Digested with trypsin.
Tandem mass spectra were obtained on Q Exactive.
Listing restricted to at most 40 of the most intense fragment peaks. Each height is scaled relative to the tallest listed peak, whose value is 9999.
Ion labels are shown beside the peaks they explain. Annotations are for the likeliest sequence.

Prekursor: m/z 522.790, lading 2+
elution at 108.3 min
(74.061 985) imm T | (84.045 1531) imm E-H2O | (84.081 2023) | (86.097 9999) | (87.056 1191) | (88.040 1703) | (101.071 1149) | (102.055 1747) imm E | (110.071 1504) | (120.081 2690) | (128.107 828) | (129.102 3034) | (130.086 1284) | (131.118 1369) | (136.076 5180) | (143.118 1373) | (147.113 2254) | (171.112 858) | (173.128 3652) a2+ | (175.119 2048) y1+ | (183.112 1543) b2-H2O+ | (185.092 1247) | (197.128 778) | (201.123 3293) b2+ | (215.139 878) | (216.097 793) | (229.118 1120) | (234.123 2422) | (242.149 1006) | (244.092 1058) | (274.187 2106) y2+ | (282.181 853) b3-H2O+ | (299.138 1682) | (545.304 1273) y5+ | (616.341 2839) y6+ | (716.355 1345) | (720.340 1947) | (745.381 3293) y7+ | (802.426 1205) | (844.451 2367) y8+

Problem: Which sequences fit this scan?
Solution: VTVEAAEAVR (very high)

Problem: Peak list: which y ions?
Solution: y1, y2, y5, y6, y7 and y8.

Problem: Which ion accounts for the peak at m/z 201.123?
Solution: The m/z 201.123 peak is b2+, meaning the first 2 residues (VT), charge 1+.

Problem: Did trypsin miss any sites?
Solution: None.

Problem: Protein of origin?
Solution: Isocitrate dehydrogenase [NADP] (idh1, Q802Y2), residues 70 to 79.